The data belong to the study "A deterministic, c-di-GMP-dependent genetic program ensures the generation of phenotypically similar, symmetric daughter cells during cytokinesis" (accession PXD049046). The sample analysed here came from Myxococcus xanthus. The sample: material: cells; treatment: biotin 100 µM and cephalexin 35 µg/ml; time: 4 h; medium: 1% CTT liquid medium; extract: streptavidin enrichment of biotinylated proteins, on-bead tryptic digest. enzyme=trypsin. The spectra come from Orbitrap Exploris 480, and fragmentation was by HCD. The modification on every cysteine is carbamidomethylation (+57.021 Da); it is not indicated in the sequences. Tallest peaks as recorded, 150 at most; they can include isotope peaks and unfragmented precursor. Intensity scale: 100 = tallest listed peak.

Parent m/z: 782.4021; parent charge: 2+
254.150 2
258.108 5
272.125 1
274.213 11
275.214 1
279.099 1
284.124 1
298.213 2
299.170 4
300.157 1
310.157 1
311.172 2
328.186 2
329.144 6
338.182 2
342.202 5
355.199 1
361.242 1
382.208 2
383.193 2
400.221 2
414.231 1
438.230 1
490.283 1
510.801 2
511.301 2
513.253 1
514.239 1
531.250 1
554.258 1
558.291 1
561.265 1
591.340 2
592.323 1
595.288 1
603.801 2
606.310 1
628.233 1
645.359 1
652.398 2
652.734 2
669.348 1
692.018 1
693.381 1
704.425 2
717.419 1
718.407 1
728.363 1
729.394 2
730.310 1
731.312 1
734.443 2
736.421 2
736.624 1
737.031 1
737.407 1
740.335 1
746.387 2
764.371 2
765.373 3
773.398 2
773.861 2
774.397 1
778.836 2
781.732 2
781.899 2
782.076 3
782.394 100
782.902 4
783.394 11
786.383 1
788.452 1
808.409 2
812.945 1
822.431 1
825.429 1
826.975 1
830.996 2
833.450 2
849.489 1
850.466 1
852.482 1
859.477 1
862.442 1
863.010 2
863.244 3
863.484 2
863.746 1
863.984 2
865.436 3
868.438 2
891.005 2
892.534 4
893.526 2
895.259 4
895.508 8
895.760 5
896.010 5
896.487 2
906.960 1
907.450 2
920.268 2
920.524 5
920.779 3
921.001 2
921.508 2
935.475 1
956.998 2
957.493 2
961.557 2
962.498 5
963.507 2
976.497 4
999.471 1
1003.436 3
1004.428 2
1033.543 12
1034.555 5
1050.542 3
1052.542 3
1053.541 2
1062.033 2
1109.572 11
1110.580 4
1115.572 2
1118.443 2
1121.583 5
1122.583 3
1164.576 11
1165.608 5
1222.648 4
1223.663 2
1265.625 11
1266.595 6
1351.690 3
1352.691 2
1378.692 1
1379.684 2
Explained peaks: parent 2+ (782.394), y9 (1033.543), y10 (1164.576), y11 (1265.625), y8 (962.498), y9 isotope (1034.555), parent 2+ isotope (782.902), b3 (299.170), y8 isotope (963.507), y7 (833.450), b4-H2O (382.208), y5 (591.340), parent-H2O 2+ (773.398), y6 (704.425), y12 isotope (1379.684), b4 (400.221), b4-NH3 (383.193), b5-H2O (513.253), y12 (1378.692), y4 (490.283), b5-NH3 (514.239), y3 (361.242), b5 (531.250)
Best match: ANLTMAEELTELTK (confidence 99%)
Modified residues: none; Calculated mass: 1562.7862 Da; Matched intensity: 40%; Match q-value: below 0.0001; Residues whose order the peaks leave open: A1-N2, L12-K14
Further peaks fit a co-eluting peptide: DAAAIAEIDGVVSFGK (2+, m/z 781.90): b3 (258.108), b4 (329.144), y4 (438.230), y10 (1050.542), y11 (1121.583)